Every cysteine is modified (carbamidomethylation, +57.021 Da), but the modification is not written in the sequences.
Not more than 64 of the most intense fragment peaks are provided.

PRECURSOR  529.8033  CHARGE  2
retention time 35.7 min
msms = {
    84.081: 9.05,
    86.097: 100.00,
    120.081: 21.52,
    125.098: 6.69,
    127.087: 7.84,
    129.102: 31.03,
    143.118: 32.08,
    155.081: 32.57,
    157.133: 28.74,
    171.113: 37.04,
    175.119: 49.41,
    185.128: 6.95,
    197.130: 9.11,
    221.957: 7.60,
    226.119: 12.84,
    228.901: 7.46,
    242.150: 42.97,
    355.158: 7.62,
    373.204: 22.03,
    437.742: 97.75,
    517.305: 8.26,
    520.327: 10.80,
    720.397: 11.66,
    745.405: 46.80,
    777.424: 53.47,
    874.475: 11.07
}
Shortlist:
1. LAPGAEVFVR	secure
Modified residues: none
Monoisotopic mass: 1057.5920 Da
Error: +0.0 ppm
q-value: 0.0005
Source protein: S-adenosylmethionine-dependent methyltransferase related protein (flmE, A0A0H3CB26)
Location: 122-131
Precursor neutral mass: 1057.592 Da
Residues the ladder does not order: L1-A2, A5-E6, V7-V9
Peak identities: 175.119 [y1+]; 520.327 [y4+]; 720.397 [y6+]; 777.424 [y7+]; 874.475 [y8+]; 437.742 [y8++]; 185.128 [b2+]; 157.133 [a2+]; 127.087 [PG-CO internal]; 155.081 [PG internal]; 226.119 [APG internal]; 355.158 [PGAE internal]; 86.097 [immonium L/I]; 120.081 [immonium F]

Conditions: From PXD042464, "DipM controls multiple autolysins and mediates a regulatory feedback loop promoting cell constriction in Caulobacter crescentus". Sample origin: Caulobacter vibrioides. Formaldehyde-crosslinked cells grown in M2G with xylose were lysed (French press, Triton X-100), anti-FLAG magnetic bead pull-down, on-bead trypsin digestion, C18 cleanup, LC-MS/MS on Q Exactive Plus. Conditions of this sample: strain: NA1000 derivative; material: cells; extract: anti-FLAG co-immunoprecipitation after formaldehyde crosslinking. The protein sample was treated with trypsin for digestion. Note that the data were acquired on Q Exactive Plus with HCD fragmentation.